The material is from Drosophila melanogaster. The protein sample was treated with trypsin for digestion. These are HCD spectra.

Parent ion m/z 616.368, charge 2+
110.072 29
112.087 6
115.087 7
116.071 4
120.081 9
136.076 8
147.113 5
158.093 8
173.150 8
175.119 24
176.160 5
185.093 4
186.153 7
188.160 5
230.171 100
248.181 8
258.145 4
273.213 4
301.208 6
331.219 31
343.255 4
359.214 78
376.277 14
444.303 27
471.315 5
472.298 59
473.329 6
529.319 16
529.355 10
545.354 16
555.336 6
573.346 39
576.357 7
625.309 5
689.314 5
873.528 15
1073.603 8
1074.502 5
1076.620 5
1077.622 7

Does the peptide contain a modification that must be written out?
Yes - a TMT 6/10/11-plex tag on the N-terminus and a TMT 6/10/11-plex tag on K7.

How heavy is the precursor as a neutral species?
Multiplying (m/z − 1.00728) by 2 gives a neutral mass of 1230.721 Da.

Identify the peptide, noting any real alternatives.
(+229.16)-EPSIAEK(+229.16)
Match confidence: 90%

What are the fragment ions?
230.171: tag ion; 359.214: b1; 331.219: a1; 873.528: y6; 376.277: y1; 576.357: y3

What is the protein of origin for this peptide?
SD08104p (CG9302, Q960C0), residues 334 to 340 (not unique: other genes encoding it, 1).